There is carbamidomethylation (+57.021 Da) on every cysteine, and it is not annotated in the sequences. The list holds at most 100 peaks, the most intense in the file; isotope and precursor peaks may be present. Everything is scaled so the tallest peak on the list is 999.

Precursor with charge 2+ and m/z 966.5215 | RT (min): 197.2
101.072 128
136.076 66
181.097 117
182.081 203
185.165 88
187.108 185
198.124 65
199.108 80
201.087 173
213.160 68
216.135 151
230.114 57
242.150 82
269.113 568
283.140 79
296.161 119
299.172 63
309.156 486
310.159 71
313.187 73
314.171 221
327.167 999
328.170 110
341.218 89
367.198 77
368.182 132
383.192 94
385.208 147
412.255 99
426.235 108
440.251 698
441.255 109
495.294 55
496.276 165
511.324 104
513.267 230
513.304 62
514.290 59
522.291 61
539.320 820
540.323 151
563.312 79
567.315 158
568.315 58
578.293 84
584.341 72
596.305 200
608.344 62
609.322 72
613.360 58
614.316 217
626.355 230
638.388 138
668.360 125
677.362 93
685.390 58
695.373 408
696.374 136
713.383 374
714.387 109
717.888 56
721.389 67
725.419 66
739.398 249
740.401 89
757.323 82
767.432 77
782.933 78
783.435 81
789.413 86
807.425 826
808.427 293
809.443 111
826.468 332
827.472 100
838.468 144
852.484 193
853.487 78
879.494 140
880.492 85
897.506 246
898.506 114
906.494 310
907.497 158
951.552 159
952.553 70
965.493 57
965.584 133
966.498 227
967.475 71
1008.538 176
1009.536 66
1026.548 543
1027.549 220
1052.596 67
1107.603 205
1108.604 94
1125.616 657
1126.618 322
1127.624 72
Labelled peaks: 182.081 (y1 +Y), 269.113 (y2 +S), 368.182 (y3 +V), 609.322 (y5 +QL), 807.425 (y7 +PT), 906.494 (y8 +V), 201.087 (b2 +EA), 314.171 (b3 +L), 385.208 (b4 +A), 513.267 (b5 +Q), 614.316 (b6 +T), 713.383 (b7 +V), 826.468 (b8 +L), 897.506 (b9 +A), 1026.548 (b10 +E), 1125.616 (b11 +V), 789.413 (y7-H2O), 296.161 (b3-H2O), 367.198 (b4-H2O), 596.305 (b6-H2O), 695.373 (b7-H2O), 809.443 (b8-NH3), 879.494 (b9-H2O), 1008.538 (b10-H2O), 1107.603 (b11-H2O), 685.390 (a7), 181.097 (int PT-H2O), 185.165 (int VL-CO), 187.108 (int VS), 199.108 (int PT), 213.160 (int VL), 230.114 (int QT), 242.150 (int QL), 309.156 (int PTQ-H2O), 313.187 (int LAQ), 327.167 (int PTQ), 341.218 (int QLV), 426.235 (int VPTQ), 440.251 (int PTQL), 539.320 (int PTQLV), 626.355 (int PTQLVS), 101.072 (Q immonium), 136.076 (Y immonium), 310.159 (int PTQ-H2O isotope), 328.170 (int PTQ isotope), 441.255 (int PTQL isotope), 540.323 (int PTQLV isotope), 696.374 (b7-H2O isotope), 714.387 (b7 isotope), 808.427 (y7 isotope), 827.472 (b8 isotope), 880.492 (b9-H2O isotope), 898.506 (b9 isotope), 907.497 (y8 isotope), 1009.536 (b10-H2O isotope), 1027.549 (b10 isotope), 1108.604 (b11-H2O isotope), 1126.618 (b11 isotope), 1127.624 (b11 2nd isotope)
Proposed peptide: EALAQTVLAEVPTQLVSY
How sure: confident, 99%
Molecular formula: C87H142N20O29 | Precursor mass error: +1.7 ppm | Matched intensity: 77% | Neutral mass: 1931.028 Da

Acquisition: The sample was obtained from Homo sapiens. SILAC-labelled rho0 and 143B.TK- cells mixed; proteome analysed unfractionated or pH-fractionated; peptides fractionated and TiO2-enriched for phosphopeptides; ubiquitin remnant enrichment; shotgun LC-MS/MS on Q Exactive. Sample details: material: cells; strain: 143B.TK- and its rho0 derivative (mixed); method: SILAC labelling, Q Exactive; silac mix: rho0 cells versus parental 143B.TK- cells. The technique used to fragment the peptides was HCD.